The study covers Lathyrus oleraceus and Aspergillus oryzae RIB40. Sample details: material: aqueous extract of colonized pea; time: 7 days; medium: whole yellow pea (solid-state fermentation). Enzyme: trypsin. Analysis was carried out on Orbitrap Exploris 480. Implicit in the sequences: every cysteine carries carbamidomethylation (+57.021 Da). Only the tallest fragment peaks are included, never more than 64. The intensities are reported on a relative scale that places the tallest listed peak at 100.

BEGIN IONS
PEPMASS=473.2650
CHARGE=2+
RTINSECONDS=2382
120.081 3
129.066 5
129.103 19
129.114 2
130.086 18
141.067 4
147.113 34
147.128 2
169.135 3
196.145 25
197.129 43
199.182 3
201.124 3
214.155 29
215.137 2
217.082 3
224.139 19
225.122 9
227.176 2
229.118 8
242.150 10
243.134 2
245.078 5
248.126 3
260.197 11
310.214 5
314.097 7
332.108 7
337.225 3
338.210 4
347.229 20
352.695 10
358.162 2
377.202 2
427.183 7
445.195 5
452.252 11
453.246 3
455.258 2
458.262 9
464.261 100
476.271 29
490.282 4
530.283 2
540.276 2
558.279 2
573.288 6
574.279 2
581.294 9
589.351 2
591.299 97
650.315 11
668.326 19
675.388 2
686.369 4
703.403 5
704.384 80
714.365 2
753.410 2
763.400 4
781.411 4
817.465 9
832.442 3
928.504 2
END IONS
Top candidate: QLIDESLK
Confidence in the match: confident, 99%
Modifications: none
Elemental formula: C41H72N10O15
Intensity explained: 80%
Cleavages seen: 7 of 7
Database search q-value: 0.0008
From protein: Carboxypeptidase (AO090012000706, Q2UC77)
Species: Aspergillus oryzae
Neutral mass: 944.515 Da
Residues the ladder does not order: none
Ions assigned: 129.10 -> y1-H2O; 130.09 -> y1-NH3; 147.11 -> y1; 199.18 -> internal-LI-CO; 201.12 -> internal-SL; 214.16 -> a2; 217.08 -> internal-ES; 224.14 -> b2-H2O; 225.12 -> b2-NH3; 227.18 -> internal-LI; 229.12 -> internal-ID; 242.15 -> b2; 245.08 -> internal-DE; 260.20 -> y2; 314.10 -> internal-DES-H2O; 332.11 -> internal-DES; 337.23 -> b3-H2O; 338.21 -> b3-NH3; 347.23 -> y3; 352.70 -> y6²⁺; 358.16 -> internal-IDE; 445.20 -> internal-IDES; 452.25 -> b4-H2O; 458.26 -> y4-H2O; 464.26 -> precursor-H2O²⁺; 476.27 -> y4; 573.29 -> y5-H2O; 581.29 -> b5-H2O; 591.30 -> y5; 668.33 -> b6-H2O; 686.37 -> y6-H2O; 704.38 -> y6; 781.41 -> b7-H2O; 817.47 -> y7